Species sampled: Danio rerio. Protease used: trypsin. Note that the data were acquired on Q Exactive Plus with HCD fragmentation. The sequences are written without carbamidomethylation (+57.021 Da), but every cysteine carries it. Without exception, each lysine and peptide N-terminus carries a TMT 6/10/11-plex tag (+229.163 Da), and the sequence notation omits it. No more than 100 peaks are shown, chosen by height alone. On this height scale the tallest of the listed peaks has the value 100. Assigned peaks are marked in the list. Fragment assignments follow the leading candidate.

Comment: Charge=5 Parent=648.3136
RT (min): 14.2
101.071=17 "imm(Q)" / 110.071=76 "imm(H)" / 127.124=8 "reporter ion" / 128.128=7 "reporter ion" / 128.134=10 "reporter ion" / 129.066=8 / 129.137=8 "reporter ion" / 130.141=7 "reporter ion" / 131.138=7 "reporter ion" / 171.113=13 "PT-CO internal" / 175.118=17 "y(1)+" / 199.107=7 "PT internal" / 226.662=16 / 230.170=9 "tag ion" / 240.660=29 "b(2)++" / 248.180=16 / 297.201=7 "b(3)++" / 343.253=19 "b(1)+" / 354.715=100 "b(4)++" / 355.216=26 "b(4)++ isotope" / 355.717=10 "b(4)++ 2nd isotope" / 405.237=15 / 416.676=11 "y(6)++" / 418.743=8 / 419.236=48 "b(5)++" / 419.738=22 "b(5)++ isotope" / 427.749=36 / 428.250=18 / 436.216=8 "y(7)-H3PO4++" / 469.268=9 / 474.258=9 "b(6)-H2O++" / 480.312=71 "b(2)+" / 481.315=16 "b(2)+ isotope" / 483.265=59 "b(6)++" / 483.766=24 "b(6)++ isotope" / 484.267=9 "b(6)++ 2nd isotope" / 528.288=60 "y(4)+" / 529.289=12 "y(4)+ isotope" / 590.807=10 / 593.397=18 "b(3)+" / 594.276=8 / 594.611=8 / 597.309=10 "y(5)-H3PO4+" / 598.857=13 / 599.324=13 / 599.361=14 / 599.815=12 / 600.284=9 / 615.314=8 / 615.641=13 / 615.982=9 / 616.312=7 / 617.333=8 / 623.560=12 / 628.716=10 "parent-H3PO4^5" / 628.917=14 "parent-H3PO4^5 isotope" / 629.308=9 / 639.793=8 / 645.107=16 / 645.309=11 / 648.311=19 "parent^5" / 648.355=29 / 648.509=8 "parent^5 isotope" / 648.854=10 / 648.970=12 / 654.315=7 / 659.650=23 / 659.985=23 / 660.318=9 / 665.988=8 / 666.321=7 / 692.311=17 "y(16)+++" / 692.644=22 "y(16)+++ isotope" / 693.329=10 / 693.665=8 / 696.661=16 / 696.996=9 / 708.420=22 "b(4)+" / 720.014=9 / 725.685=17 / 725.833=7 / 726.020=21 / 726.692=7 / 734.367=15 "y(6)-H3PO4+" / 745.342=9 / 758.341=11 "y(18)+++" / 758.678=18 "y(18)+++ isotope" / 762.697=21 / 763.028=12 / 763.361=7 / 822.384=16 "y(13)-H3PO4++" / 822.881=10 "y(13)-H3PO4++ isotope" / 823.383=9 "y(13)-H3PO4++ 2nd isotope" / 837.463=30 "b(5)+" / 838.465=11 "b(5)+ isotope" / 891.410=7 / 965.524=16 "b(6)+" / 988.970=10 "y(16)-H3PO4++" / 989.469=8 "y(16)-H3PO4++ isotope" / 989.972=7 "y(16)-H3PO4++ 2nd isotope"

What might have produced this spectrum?
LHLDEQPTPVHHQQQNHHHS(+79.97)PQQR (confident, 99%)

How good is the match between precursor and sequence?
Compared with the calculated m/z (648.3139), the error amounts to -0.4 ppm.

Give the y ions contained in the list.
y1, y4, y6, y16 and y18.